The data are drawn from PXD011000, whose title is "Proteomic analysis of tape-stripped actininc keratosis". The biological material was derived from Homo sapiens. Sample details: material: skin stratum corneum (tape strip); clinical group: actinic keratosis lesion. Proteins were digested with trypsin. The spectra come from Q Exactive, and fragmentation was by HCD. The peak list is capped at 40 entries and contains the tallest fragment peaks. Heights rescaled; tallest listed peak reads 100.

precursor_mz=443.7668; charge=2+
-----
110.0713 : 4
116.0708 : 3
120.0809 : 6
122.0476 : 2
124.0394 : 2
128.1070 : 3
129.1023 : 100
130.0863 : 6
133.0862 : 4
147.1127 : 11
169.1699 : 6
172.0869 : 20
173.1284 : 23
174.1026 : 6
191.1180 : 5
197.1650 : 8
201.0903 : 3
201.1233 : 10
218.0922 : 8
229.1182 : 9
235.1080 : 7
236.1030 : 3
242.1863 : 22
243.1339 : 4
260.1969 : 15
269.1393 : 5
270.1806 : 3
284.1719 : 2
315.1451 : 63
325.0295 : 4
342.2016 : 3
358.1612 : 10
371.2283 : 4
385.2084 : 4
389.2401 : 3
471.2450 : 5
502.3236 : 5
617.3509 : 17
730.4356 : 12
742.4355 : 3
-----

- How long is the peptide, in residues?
  7 residues long.

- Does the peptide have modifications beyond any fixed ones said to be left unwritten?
  Yes, this peptide has carbamidomethylation on the N-terminus.

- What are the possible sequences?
  [Carbamidomethyl]-VLDLELK, 0.90

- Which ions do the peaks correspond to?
  129.10 -> a1+, 130.09 -> y1-NH3+, 147.11 -> y1+, 201.12 -> int. LD-CO, 229.12 -> int. LD, 242.19 -> a2+, 243.13 -> int. LE, 260.20 -> y2+, 270.18 -> b2+, 342.20 -> int. LDL, 358.16 -> int. DLE, 371.23 -> y3-H2O+, 385.21 -> b3+, 389.24 -> y3+, 471.25 -> int. LDLE, 502.32 -> y4+, 617.35 -> y5+, 730.44 -> y6+

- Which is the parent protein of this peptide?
  Annexin A1 (ANXA1, P04083), residues 251 to 257.